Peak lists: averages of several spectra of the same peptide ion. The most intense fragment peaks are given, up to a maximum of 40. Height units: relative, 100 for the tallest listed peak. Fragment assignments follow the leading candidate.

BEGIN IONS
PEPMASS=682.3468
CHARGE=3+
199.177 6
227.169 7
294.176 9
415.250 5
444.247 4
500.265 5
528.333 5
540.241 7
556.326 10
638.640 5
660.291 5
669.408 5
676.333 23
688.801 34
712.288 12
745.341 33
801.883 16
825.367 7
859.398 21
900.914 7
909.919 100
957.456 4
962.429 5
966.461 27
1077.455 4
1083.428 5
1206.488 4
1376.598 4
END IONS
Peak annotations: 294.176 y2+ | 540.241 y4+ | 712.288 y6+ | 825.367 y7+ | 962.429 y8+ | 1077.455 y9+ | 1206.488 y10+ | 660.291 y11++ | 1376.598 y12+ | 688.801 y12++ | 745.341 y13++ | 801.883 y14++ | 859.398 y15++ | 909.919 y16++ | 966.461 y17++ | 227.169 b2+ | 556.326 b5+ | 669.408 b6+ | 900.914 y16-H2O++ | 957.456 y17-H2O++ | 199.177 a2+ | 528.333 a5+ | 676.333 precursor-H2O+++
Peptide: ILTDILGLEDHLGDMDFK
Confidence: 99%
Also possible: none
Modifications: none
Molecular formula: C91H145N21O30S
Monoisotopic mass: 2044.0187 Da
Share of listed intensity explained: 94%
Order not fixed by the main ion series: G13-D14, M15-D16, F17-K18

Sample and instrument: Sample: Zea mays. Tandem mass spectra were obtained by CID.